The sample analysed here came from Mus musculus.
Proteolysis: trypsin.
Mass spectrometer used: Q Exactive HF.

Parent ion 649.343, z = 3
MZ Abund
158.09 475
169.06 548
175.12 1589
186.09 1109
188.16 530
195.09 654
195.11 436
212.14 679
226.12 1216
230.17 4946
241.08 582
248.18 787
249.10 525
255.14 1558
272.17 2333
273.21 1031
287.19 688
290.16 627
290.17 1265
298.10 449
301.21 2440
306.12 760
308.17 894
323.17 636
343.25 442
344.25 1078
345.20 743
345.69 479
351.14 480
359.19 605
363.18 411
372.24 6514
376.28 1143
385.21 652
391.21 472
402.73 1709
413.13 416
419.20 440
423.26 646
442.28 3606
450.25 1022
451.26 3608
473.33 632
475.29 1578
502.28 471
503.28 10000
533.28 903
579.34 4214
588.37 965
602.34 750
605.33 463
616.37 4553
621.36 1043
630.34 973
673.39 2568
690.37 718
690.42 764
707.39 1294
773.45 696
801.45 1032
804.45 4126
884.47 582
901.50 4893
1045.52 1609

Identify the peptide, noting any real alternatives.
#1 (+229.16)-AAMLGQEDPPQHGLPR (confidence 99%)

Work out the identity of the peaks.
158.09 -> y1-NH3 | 175.12 -> y1 | 186.09 -> int(GQ) | 195.09 -> int(HG) | 195.11 -> int(PP) | 226.12 -> int(PQ) | 230.17 -> cleaved tag | 255.14 -> y2-NH3 | 272.17 -> y2 | 273.21 -> a1 | 290.17 -> y5++ | 301.21 -> b1 | 308.17 -> int(HGL) | 323.17 -> int(PPQ) | 344.25 -> a2 | 345.69 -> y6-NH3++ | 363.18 -> int(PQH) | 372.24 -> b2 | 402.73 -> y7++ | 442.28 -> y4 | 451.26 -> y8++ | 475.29 -> a3 | 503.28 -> b3 | 533.28 -> int(PQHGL) | 579.34 -> y5 | 588.37 -> a4 | 616.37 -> b4 | 630.34 -> int(PPQHGL) | 673.39 -> b5 | 690.37 -> y6-NH3 | 707.39 -> y6 | 773.45 -> a6 | 801.45 -> b6 | 804.45 -> y7 | 884.47 -> y8-NH3 | 901.50 -> y8 | 1045.52 -> b8

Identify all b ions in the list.
b1, b2, b3, b4, b5, b6 and b8.

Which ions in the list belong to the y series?
y1, y2, y4, y5, y6, y7 and y8.

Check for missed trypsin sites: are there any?
No.